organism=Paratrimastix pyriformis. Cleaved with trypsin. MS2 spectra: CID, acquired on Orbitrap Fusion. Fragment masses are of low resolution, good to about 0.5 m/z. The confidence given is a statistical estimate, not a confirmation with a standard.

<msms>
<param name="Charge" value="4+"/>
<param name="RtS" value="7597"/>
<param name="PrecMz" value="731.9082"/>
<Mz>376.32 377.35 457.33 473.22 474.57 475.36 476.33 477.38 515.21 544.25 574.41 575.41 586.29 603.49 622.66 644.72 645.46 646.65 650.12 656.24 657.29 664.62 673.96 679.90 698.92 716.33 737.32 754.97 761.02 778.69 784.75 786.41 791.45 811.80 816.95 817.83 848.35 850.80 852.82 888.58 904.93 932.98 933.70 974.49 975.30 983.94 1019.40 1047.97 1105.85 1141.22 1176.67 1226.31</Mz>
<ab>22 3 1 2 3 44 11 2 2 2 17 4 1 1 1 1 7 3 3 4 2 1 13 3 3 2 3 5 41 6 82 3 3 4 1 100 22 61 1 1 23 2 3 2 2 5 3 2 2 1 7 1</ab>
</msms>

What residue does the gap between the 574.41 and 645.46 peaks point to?
A gap of 71.05 fits alanine (A), residue mass 71.04.

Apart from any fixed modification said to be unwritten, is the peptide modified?
Yes. Modification list: a TMT 6/10/11-plex tag on the N-terminus, carbamidomethylation on C4 and a TMT 6/10/11-plex tag on K24.

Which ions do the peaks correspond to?
y1 376.32; y1 isotope 377.35; y2 475.36; y2 isotope 476.33; y3 574.41; y3 isotope 575.41; y4 645.46; y4 isotope 646.65; b12^2+ 791.45; b13^2+ 848.35; b14^2+ 904.93; b15^2+ 932.98; b17^2+ 1019.40

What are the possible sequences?
1. (+229.16)-GIQC(+57.02)VQFHPDGLILGTAGDAAVVK(+229.16)	0.99